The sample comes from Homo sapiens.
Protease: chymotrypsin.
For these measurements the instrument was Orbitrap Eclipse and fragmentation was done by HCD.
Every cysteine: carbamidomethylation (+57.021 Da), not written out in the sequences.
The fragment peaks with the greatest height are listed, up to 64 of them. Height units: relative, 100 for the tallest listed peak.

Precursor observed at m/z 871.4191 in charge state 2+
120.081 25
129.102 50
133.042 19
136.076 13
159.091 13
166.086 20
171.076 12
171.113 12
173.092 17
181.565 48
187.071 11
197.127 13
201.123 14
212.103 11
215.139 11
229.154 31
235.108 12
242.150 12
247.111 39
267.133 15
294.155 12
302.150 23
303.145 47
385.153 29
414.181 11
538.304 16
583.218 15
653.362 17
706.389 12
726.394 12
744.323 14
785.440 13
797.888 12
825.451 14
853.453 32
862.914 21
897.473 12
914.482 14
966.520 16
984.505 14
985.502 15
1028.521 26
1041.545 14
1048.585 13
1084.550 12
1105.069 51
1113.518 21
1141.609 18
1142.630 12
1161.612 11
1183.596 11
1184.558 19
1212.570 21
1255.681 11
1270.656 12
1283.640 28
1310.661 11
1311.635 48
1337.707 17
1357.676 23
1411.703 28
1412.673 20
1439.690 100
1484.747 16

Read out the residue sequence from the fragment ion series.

Given a precursor m/z of 871.4191 and a charge of 2+, the neutral mass equals 1740.824 Da.

The y ladder begins at 19.018 (water plus a proton) and is read from the C-terminus:
y1 166.086: +147.068 = F
y2 303.145: +137.059 = H
y? 785.440: +482.295 = an open gap
y? 914.482: +129.042 = E
y? 1028.521: +114.039 = N
y? 1141.609: +113.088 = L/I
y? 1270.656: +129.047 = E
y? 1357.676: +87.020 = S
Final y -> MH+: 384.15 = an open gap

b series read N-terminus first; origin at a proton (1.007):
b? 385.153: +384.146 = an open gap
b? 1212.570: +827.417 = an open gap
b? 1311.635: +99.065 = V
b? 1439.690: +128.055 = Q
Difference between MH+ less water and the last b ion: 284.13 = a gap that could be F + H

Joining the ladders at b 1212.570 and y 785.440: 255.17 = a gap that could be R + V

That gives {384.146}SELNE{255.17}VQHF; these steps do not settle the rest. Mass does not tell L from I, so L stands for either.

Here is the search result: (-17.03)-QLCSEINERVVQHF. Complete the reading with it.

384.146: (-17.03)-QLC(+57.02), 384.147 by calculation
255.17: RV, 255.170 by calculation
Whole peptide: calculated 1740.825 Da, measured 1740.824.

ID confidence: 0.99
Peak labels:
- immonium F, 120.081
- immonium C(cam), 133.042
- y1, 166.086
- a2, 197.127
- y2, 303.145
- b3, 385.153
- y3-NH3, 414.181
- b5-H2O, 583.218
- y6, 785.440
- precursor-NH3(2+), 862.914
- y7, 914.482
- y8, 1028.521
- y9, 1141.609
- b10, 1212.570
- y10, 1270.656
- a11, 1283.640
- b11, 1311.635
- y11, 1357.676
- a12, 1411.703
- b12, 1439.690